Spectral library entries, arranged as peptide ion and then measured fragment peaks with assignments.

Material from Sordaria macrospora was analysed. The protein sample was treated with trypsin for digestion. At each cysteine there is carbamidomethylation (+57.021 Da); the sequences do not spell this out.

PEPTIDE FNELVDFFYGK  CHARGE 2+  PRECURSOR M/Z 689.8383
102.0552/6 "E immonium"
110.0714/8
120.0654/6
120.0809/100 "F immonium"
129.1018/18 "y1-H2O"
130.0867/3 "y1-NH3"
136.0754/19 "Y immonium"
147.1129/8 "y1"
186.1238/3 "y2-H2O"
201.1227/15
204.1337/20 "y2"
207.0980/7
215.1389/6
216.0983/3 "internal NE-CO"
217.0975/21
226.0816/3 "internal NE-H2O"
229.1185/5
234.1234/8 "a2"
244.0927/14 "internal NE"
261.1568/8
262.1184/45 "b2"
263.1025/7 "internal DF"
295.1435/6 "internal FF"
301.7867/5
323.1696/4
346.1387/8
351.1664/19
357.1756/19 "internal NEL"
362.1714/7 "internal VDF"
367.1973/37 "y3"
374.1347/23 "b3-NH3"
374.2405/4
391.1614/28 "b3"
403.1975/6
410.1701/10 "internal DFF"
431.1932/6
439.2143/3
441.2129/7
450.2323/7
456.2404/3
459.2233/26
481.2449/3
487.2219/7 "b4-NH3"
489.1759/23
504.2451/7 "b4"
514.2657/18 "y4"
558.2897/4
661.3344/23 "y5"
697.3241/16
742.3337/4
776.3632/42 "y6"
778.3705/4
779.3750/7
796.3848/7
875.4269/52 "y7"
891.4565/4
892.4535/8
928.5413/3
929.5562/4
988.5109/25 "y8"
1028.6006/3
1099.5256/4
1117.5579/21 "y9"
1231.5879/4 "y10"
Probability correct: 99%

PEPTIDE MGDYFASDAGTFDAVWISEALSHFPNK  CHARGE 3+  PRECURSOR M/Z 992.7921
212.0997/3
251.1020/5 "internal DY-CO"
261.1558/4 "y2"
272.1757/4
279.0956/3 "internal DY"
283.1426/9 "internal YF-CO"
301.7875/3
304.0957/56 "b3"
311.1385/12 "internal YF"
336.1188/9 "internal GDY"
345.1400/2 "internal ASDA"
358.2089/30 "y3"
382.1777/3 "internal YFA"
406.1435/9
439.1642/24 "a4"
451.1618/4
455.1880/2
465.1756/2
467.1616/7 "b4"
474.1988/6
483.1872/4 "internal GDYF"
492.2118/3
505.2780/17 "y4"
521.2079/3
526.2253/2
541.2080/4
554.2178/3
568.2240/2
569.2054/6
586.2324/10 "a5"
614.2323/7 "b5"
632.2677/2
640.2421/2
642.3302/9 "y5"
644.3057/3
657.2684/2 "a6"
685.2623/5 "b6"
729.3775/15 "y6"
747.2932/5
749.2581/2
765.3004/6
772.3582/11
842.4592/10 "y7"
846.3661/2
885.4402/7
913.4937/19 "y8"
1042.5128/9 "y9"
1043.5291/5
1071.5117/8
1129.5662/75 "y10"
1147.0410/7
1242.6511/47 "y11"
1256.0701/3
1410.7029/5 "y12-H2O"
1428.7305/100 "y12"
1430.6951/3
1527.7856/12 "y13"
1528.8140/11
1598.8417/10 "y14"
1599.8156/9
1713.8358/9 "y15"
1714.8176/9
1860.9064/8 "y16"
2363.1111/14 "y22"
Probability correct: 99%

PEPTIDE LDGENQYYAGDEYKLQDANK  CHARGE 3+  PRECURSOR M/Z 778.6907
183.1127/23
185.1651/9
187.0711/15 "internal GE"
201.1230/25 "a2"
207.1125/6
213.1595/14
226.0822/10
226.1178/8
229.1182/35 "b2"
243.1087/25 "internal NQ"
244.0892/7
261.1556/16 "y2"
286.1393/18 "b3"
299.1391/18 "internal YY-CO"
301.1148/7 "internal GEN"
302.0966/14 "internal DGE"
327.1331/10 "internal YY"
332.1924/26 "y3"
369.1765/7
387.1872/7 "a4"
397.1709/7 "b4-H2O"
406.1711/14 "internal NQY"
415.1838/8 "b4"
416.1396/7 "internal DGEN"
429.1714/5 "internal GENQ"
438.1650/5
447.2183/23 "y4"
529.2263/9 "b5"
536.1963/7
575.2786/18 "y5"
617.2737/6
640.2513/8 "b6-NH3"
640.8082/8 "y11^2"
641.3167/16
688.3601/43 "y6"
723.4252/11
758.3577/17
816.4597/22 "y7"
817.4521/8
839.8923/16
894.9116/6 "y15-NH3^2"
895.4087/15
903.9111/5
938.5275/14
943.4238/7
960.9336/11
979.5214/23 "y8"
1020.4498/12
1053.9767/18
1108.5520/12 "y9"
1109.5707/15
1111.4775/15 "b10"
1158.5934/9
1183.5186/5
1223.5902/6 "y10"
1224.5776/6
1245.6333/22
1280.6042/57 "y11"
1334.6177/10 "y12-NH3"
1344.6919/12
1351.6440/100 "y12"
1514.7125/98 "y13"
1677.7415/7
1677.7738/45 "y14"
Probability correct: 99%

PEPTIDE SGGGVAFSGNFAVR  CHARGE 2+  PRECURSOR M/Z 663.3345
120.0809/3 "F immonium"
129.1026/5
145.0609/2 "b2"
171.1128/2 "internal VA"
175.1194/8 "y1"
184.0726/1 "b3-H2O"
191.1188/1
197.2072/2
199.1087/3
202.0824/3 "b3"
213.1233/1
214.0823/2
231.1085/3 "a4"
241.0928/6 "b4-H2O"
243.1451/3
256.1296/4
259.1039/26 "b4"
271.1406/1 "internal GGGV"
274.1871/1 "y2"
285.1198/2
285.1565/2 "internal GGVA"
295.1385/3
312.1298/2
312.1674/3
313.1501/6
323.1353/1
330.1773/27 "a5"
340.1624/7 "b5-H2O"
345.2254/3 "y3"
358.1728/11 "b5"
361.1526/1
383.2047/2
384.1872/3
401.2131/7 "a6"
411.1990/9 "b6-H2O"
427.2316/3
429.2108/4 "b6"
460.2182/1
477.2115/2
492.2943/2 "y4"
531.2593/1
558.2701/2 "b7-H2O"
606.3378/2 "y5"
750.3896/48 "y7"
879.4459/1 "y8-H2O"
897.4576/66 "y8"
950.4797/3 "y9-H2O"
951.4672/3 "y9-NH3"
968.4965/100 "y9"
1067.5562/5 "y10"
1124.5790/1 "y11"
Probability correct: 99%

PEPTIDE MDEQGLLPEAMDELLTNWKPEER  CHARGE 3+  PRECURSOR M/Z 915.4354
217.1337/2
219.0793/2 "a2"
227.1023/4 "internal PE"
240.0975/3 "internal EQ-H2O"
245.0764/5 "internal DE"
247.0746/8 "b2"
258.1083/2 "internal EQ"
297.1199/3
298.1408/5 "internal PEA"
299.1722/3 "internal QGL"
304.1614/6 "y2"
328.1653/2
359.2034/3
373.1346/2 "internal DEQ"
376.1171/6 "b3"
382.2083/3
393.1400/3
410.2036/3
411.1525/2
430.1565/2 "internal DEQG"
504.1744/2 "b4"
530.2572/35 "y4"
543.2480/3
544.2085/7 "internal PEAMD"
561.1971/3 "b5"
629.2603/3
646.2841/2 "a6"
656.2878/2
657.2725/2
658.3536/9 "y5"
673.2425/3
674.2770/5 "b6"
721.9082/2
769.3495/2 "b7-H2O"
772.4296/2
777.4374/4
786.3334/4
787.3505/3
844.4360/6 "y6"
891.4793/3
899.4161/5
958.4734/10 "y7"
1004.5652/3
1042.4988/2 "y8-NH3"
1059.5215/23 "y8"
1117.6495/2
1121.0853/2
1121.5673/7
1172.6056/18 "y9"
1285.6912/5 "y10"
1286.6830/5
1414.7361/9 "y11"
1428.6866/3
1442.8162/6
1529.7552/8 "y12"
1660.8002/6 "y13"
1731.8368/7 "y14"
1860.8673/4 "y15"
1921.9152/2
1940.9208/8 "y16-NH3"
1956.9417/3
1957.9261/100 "y16"
2071.0144/30 "y17"
2352.1589/3 "y20-NH3"
Probability correct: 99%

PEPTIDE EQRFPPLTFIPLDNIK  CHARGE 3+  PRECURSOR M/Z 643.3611
147.1129/2 "y1"
157.1335/2
183.1494/6 "internal PL-CO"
211.1441/3 "internal PL"
221.1281/4 "internal TF-CO"
233.1646/4
245.1857/3
249.1225/4 "internal TF"
315.6722/2
320.6625/3 "b5-H2O^2"
326.1705/5 "internal PLD"
329.6672/5 "b5^2"
343.1599/2 "internal LDN"
350.2051/16 "y6^2"
374.2409/5 "y3"
378.1954/4 "b6^2"
391.2331/3
414.2087/3 "b3"
440.2139/15 "internal PLDN"
472.2411/3 "y4-NH3"
476.2532/8 "b8-H2O^2"
489.2646/7 "y4"
493.2473/2
506.2700/5
525.3029/11
526.7876/2
535.7927/6
536.2794/4
543.2665/8 "b4-H2O"
549.7897/6 "b9-H2O^2"
553.2994/15 "internal PLDNI"
558.7939/4 "b9^2"
561.2759/8 "b4"
602.3510/6 "y5"
658.3245/2 "b5"
674.3644/2
675.3610/4
681.3915/3 "y6-H2O"
682.3749/4 "y6-NH3"
699.4032/100 "y6"
744.3381/4
812.4888/11 "y7"
822.4312/2
822.4529/2
840.4739/8 "a7"
857.4276/14
868.4641/10 "b7"
925.4900/5
928.4644/3
933.4966/4
941.5112/4
951.5076/21 "b8-H2O"
952.4979/4 "b8-NH3"
959.5479/8 "y8"
969.5151/27 "b8"
970.5063/10
1041.5437/17
1060.6072/5 "y9"
1072.5588/3
1088.5845/14 "a9"
1098.5590/3 "b9-H2O"
1116.5817/30 "b9"
1201.6674/5 "a10"
1229.6560/2 "b10"
Probability correct: 99%